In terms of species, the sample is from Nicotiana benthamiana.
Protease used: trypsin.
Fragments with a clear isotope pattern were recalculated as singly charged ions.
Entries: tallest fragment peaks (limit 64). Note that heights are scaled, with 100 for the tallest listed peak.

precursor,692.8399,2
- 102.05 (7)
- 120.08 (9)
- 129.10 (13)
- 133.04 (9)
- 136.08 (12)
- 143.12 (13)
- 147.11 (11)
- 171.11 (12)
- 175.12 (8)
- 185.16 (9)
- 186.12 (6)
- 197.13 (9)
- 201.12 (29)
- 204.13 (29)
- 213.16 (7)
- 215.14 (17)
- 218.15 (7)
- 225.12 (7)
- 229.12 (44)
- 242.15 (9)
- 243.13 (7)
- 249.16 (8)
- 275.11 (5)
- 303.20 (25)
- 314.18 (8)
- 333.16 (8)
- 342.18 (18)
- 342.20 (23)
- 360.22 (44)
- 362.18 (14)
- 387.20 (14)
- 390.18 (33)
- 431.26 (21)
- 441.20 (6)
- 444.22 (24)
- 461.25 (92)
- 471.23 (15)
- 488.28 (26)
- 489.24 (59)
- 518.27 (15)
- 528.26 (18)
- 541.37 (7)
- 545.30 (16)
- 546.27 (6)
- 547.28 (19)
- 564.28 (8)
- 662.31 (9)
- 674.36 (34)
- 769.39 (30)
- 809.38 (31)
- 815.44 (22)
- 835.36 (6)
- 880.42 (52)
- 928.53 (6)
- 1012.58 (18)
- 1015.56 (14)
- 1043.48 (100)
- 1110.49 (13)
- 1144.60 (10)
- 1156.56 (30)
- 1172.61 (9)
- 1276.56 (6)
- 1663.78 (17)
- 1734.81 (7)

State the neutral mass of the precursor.
1383.665 Da, from (m/z − 1.00728) × 2.

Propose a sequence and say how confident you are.
* DLIYAFDDREK (prob. 0.99)

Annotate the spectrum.
y1 (147.11); y4 (547.28); y5 (662.31); y6 (809.38); y7 (880.42); y8 (1043.48); y9 (1156.56); b2 (229.12); b3 (342.20); y1-H2O (129.10); b9-H2O^2 (546.27); a2 (201.12); E immonium (102.05); F immonium (120.08); Y immonium (136.08)

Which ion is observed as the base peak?
Ion y8 is the peak at m/z 1043.48: the last 8 residues (YAFDDREK), charge 1+.

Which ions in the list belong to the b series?
b2 and b3.

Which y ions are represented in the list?
y1, y4, y5, y6, y7, y8 and y9.